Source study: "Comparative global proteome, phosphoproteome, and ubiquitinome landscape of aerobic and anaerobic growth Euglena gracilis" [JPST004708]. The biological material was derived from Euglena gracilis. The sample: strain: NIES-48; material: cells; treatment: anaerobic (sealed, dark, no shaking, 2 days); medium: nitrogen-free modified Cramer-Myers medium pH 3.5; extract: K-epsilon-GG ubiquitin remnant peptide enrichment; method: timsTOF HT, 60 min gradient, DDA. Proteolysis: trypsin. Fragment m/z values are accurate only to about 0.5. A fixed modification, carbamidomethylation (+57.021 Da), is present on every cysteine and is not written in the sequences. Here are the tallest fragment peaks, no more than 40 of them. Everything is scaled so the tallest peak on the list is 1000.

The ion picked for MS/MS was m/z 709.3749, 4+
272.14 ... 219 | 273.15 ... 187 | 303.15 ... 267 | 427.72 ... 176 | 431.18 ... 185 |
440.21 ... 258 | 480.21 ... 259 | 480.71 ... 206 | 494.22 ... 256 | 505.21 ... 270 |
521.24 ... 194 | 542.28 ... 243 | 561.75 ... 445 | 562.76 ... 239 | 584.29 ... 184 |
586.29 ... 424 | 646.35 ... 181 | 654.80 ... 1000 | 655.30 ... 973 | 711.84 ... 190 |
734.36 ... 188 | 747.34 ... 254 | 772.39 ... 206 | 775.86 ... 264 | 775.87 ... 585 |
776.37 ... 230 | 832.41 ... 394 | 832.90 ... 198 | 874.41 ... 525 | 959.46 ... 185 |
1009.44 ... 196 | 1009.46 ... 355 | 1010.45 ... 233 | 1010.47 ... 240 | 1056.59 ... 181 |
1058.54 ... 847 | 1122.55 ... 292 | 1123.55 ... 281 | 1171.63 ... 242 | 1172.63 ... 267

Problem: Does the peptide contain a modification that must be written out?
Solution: No modifications to list.

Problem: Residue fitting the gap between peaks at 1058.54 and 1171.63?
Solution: A difference of 113.09 is observed; it matches leucine or isoleucine (L/I), residue mass 113.08.

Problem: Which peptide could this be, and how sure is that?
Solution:
- VFSAHFGQLAIIEIWLSGMFFHGAR, 99%

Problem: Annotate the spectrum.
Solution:
  303.15 y3
  440.21 y4
  494.22 b9^2
  505.21 y9^2
  542.28 b5
  561.75 y10^2
  586.29 b11^2
  655.30 y11^2
  711.84 y12^2
  734.36 y6
  775.87 y13^2
  832.41 y14^2
  874.41 b8
  1009.46 y9
  1010.45 y9 isotope
  1058.54 b10
  1122.55 y10
  1171.63 b11

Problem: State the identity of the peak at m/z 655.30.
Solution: For m/z 655.30, the assignment is y11^2: the last 11 residues (WLSGMFFHGAR), charge 2+.

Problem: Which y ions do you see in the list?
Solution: y3, y4, y6, y9, y10, y11, y12, y13 and y14.

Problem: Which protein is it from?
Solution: Photosystem I P700 chlorophyll a apoprotein A1 (psaA, P19430), residues 73 to 97.

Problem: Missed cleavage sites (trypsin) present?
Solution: It has none.